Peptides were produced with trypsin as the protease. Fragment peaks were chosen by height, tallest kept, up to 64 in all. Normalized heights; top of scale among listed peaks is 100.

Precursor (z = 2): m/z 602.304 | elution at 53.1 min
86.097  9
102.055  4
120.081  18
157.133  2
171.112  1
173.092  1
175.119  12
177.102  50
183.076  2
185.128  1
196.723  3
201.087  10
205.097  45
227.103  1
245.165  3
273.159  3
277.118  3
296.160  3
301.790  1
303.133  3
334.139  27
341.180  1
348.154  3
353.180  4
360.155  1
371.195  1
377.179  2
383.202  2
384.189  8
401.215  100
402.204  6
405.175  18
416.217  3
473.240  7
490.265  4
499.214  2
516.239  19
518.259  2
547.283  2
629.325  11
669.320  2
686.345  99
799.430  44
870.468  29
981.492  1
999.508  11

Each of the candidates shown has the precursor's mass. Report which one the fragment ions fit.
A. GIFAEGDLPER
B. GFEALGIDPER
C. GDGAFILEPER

Choice B (GFEALGIDPER). How many b and y ions match? 6 for A, 12 for B and 2 for C.

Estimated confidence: secure
Peak assignments:
86.097	immonium L/I
102.055	immonium E
120.081	immonium F
157.133	int AL-CO
171.112	int LG
173.092	int EA-CO
175.119	y1
177.102	a2
183.076	int EA-H2O
185.128	int AL
201.087	int EA
205.097	b2
227.103	int PE
277.118	int FE
334.139	b3
348.154	int FEA
371.195	int EALG
377.179	a4
383.202	y3-H2O
384.189	y3-NH3
401.215	y3
405.175	b4
490.265	a5
499.214	y4-NH3
516.239	y4
518.259	b5
629.325	y5
669.320	y6-NH3
686.345	y6
799.430	y7
870.468	y8
981.492	y9-H2O
999.508	y9